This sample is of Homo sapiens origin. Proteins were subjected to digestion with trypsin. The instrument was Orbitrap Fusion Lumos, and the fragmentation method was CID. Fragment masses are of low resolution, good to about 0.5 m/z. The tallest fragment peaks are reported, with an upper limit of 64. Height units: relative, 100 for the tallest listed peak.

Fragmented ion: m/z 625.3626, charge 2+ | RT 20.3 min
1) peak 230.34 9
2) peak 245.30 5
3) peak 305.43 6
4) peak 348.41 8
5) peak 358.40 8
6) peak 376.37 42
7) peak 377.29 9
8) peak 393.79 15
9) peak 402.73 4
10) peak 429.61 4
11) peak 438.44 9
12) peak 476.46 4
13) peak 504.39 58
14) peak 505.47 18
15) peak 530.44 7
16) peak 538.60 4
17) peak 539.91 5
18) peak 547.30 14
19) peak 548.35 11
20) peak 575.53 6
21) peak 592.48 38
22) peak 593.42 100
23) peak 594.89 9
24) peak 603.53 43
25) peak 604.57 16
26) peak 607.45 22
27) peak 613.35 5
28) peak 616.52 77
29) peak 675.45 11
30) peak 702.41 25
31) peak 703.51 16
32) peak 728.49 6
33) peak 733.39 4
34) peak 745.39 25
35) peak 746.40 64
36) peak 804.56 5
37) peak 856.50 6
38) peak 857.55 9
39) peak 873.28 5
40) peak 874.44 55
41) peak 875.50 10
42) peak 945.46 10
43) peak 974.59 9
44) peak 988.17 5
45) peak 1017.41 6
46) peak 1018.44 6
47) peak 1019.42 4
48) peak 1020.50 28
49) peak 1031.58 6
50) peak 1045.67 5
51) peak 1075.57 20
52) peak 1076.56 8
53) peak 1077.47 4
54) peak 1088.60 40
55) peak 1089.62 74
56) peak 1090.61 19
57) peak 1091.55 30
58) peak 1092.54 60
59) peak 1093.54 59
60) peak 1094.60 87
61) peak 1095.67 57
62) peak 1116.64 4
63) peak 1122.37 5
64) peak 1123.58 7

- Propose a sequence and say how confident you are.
  [TMTpro]-AQAASAAVTR
Confidence in the match: 0.99

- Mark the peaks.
  348.41  a1
376.37  b1
377.29  b1 iso1
476.46  a2
504.39  b2
505.47  b2 iso1
547.30  a3
575.53  b3
616.52  p-H2O^2+
675.45  y7
728.49  y8-H2O
733.39  b5
746.40  y8
804.56  b6
856.50  y9-H2O
857.55  b7-H2O or y9-NH3
874.44  y9
974.59  b8
1075.57  b9
1076.56  b9 iso1

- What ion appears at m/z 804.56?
  That peak, m/z 804.56, is b6: the first 6 residues (AQAASA), charge 1+.